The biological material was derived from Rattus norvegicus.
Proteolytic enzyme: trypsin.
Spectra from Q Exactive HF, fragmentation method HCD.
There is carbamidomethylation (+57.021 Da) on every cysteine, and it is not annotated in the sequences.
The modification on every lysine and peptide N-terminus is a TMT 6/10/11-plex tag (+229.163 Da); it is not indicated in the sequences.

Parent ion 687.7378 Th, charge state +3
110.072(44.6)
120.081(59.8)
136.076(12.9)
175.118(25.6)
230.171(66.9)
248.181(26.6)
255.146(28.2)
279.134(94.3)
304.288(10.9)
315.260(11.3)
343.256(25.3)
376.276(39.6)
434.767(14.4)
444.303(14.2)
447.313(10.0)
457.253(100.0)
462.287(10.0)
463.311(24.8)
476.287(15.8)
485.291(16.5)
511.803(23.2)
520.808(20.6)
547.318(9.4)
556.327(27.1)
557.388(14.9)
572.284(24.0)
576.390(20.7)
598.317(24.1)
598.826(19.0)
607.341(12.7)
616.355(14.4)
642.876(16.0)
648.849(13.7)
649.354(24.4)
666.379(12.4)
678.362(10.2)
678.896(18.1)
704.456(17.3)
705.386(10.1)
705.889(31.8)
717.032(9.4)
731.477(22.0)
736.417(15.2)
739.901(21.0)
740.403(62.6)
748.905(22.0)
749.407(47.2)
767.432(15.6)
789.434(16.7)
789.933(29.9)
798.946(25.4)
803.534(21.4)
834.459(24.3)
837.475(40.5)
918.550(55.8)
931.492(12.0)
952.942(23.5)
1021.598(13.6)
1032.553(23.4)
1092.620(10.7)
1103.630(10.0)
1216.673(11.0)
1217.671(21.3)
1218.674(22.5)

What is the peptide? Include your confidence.
ALLFGHTAAITCLSK
Confidence: 98%
Alternatives: -

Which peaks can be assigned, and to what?
H immonium at 110.072 | F immonium at 120.081 | tag ion at 230.171 | y1 at 376.276 | b6++ at 434.767 | y2 at 463.311 | b7-H2O++ at 476.287 | b7++ at 485.291 | b8-H2O++ at 511.803 | b8++ at 520.808 | b9-H2O++ at 547.318 | b9++ at 556.327 | y3 at 576.390 | b5 at 731.477 | y4 at 736.417 | b14-H2O++ at 834.459 | y5 at 837.475 | y7 at 1021.598 | y8 at 1092.620

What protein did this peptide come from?
WD repeat-containing protein 7 (Wdr7, Q9ERH3), residues 58 to 72.

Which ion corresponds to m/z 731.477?
The signal at m/z 731.477 corresponds to b5, namely the first 5 residues (ALLFG), charge 1+.

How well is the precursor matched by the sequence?
Compared with the calculated m/z (687.7359), the error amounts to +2.8 ppm.

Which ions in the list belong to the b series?
b5, b6, b7, b8 and b9.